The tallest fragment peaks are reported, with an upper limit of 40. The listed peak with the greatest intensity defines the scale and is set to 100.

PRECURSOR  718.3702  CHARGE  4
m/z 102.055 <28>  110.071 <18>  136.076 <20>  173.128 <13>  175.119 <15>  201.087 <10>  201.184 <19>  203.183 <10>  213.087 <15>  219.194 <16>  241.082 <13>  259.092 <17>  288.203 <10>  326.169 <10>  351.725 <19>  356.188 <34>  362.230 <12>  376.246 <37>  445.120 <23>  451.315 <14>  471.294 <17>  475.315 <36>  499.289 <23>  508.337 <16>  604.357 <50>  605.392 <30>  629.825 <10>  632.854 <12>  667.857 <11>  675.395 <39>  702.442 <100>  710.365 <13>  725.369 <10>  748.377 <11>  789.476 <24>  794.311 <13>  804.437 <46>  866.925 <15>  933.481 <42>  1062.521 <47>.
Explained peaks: y1 +K[iTRAQ8plex] = 451.315, y2 +G = 508.337, y3 +P = 605.392, y4 +P = 702.442, y4^2 = 351.725, y5 +S = 789.476, y11^2 = 748.377, b1 +[iTRAQ8plex]-A = 376.246, b2 +V = 475.315, b3 +E = 604.357, b4 +A = 675.395, b5 +E = 804.437, b6 +E = 933.481, b7 +E = 1062.521, int(EA) = 201.087, int(EE-H2O) = 241.082, int(EE) = 259.092, imm. E = 102.055, imm. H = 110.071, imm. Y = 136.076
Candidates, best first:
#1 [iTRAQ8plex]-AVEAEEELTVAYGYDHSPPGK[iTRAQ8plex]	99%
Matched intensity: 67% | Bonds covered: 13 of 20 | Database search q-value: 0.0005 | Protein: Histone-lysine N-methyltransferase SETD7 (Setd7, A0A8I6A0F7) | Location: 325-345

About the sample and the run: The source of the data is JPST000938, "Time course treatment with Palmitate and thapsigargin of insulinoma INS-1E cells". The sample comes from Rattus rattus. Experimental condition: material: INS-1E insulinoma cells; strain: INS-1E. Digest: trypsin. Tandem mass spectra were obtained on LTQ Orbitrap Velos by means of HCD fragmentation.